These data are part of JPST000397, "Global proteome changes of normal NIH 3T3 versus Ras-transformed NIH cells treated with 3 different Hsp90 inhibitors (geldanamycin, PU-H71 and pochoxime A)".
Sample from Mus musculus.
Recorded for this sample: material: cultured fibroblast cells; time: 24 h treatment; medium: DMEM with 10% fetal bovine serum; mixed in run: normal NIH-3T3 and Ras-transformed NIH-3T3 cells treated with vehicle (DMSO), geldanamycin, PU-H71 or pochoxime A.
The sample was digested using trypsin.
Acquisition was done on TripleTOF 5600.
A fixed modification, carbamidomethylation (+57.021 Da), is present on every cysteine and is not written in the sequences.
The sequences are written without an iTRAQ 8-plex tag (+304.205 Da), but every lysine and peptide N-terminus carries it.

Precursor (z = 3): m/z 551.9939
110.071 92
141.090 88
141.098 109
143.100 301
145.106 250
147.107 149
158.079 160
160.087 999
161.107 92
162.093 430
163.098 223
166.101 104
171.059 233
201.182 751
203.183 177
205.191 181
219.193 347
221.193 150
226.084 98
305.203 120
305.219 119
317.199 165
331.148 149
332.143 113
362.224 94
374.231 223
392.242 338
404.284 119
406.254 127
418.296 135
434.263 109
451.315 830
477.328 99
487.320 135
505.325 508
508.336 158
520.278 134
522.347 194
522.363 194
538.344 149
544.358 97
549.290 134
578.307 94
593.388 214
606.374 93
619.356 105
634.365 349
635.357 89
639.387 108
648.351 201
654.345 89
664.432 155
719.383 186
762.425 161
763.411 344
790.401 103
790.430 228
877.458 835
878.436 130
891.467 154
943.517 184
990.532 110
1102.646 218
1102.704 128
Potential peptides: {"SLEENLAAAK": "99%"}
Mods: only the fixed ones; Formula: C58[13C]14H124N18[15N]2O23; Cleavages seen: 9 of 9; Order taken from the database: none
What each peak is: b(1) at 392.242, y(1) at 451.315, a(2) at 477.328, b(2)-H2O at 487.320, b(2) at 505.325, y(2) at 522.347, y(3) at 593.388, a(3) at 606.374, b(3) at 634.365, y(4) at 664.432, b(4) at 763.411, b(5) at 877.458, b(6) at 990.532